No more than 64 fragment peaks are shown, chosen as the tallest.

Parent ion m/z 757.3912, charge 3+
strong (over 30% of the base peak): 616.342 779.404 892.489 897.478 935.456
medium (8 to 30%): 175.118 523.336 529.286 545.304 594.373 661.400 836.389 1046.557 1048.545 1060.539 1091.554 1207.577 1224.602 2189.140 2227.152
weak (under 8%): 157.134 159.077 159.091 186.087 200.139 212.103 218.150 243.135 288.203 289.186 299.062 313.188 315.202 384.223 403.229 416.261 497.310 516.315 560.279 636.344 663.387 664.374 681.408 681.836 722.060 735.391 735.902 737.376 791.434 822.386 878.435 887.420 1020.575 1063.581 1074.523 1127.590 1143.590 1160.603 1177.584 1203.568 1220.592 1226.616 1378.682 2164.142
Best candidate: RGPVIASTDYM(ox)K(carb)LYAEQIR
P(correct): 90%
Other possibilities: none in contention
Explained intensity: 54%
Bonds covered: 13 of 18
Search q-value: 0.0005
Protein: Pyruvate dehydrogenase E1 component (aceE, Q59637)
Residues: 790-808
Marked peaks: 175.118 [y1]; 288.203 [y2]; 416.261 [y3]; 545.304 [y4]; 616.342 [y5]; 779.404 [y6]; 892.489 [y7]; 1063.581 [y8]; 523.336 [b5]; 594.373 [b6]; 681.408 [b7]; 897.478 [b9]; 1060.539 [b10]; 1207.577 [b11]; 1378.682 [b12]; 1046.557 [y8-NH3]; 663.387 [b7-H2O]; 664.374 [b7-NH3]; 737.376 [b13-H2O 2+]; 159.077 [int. AS]

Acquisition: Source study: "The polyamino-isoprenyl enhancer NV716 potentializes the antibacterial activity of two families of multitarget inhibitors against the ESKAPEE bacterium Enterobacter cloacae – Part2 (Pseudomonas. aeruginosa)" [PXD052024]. The sample material stems from Pseudomonas aeruginosa BWHPSA046. Sample conditions: strain: PAO1; material: total cell lysate; extract: streptavidin enrichment of desthiobiotin-clicked proteins. The sample was digested using trypsin. These spectra were measured on Q Exactive Plus. Multiply charged fragments may be listed at their singly charged m/z, since the data were charge-deconvoluted.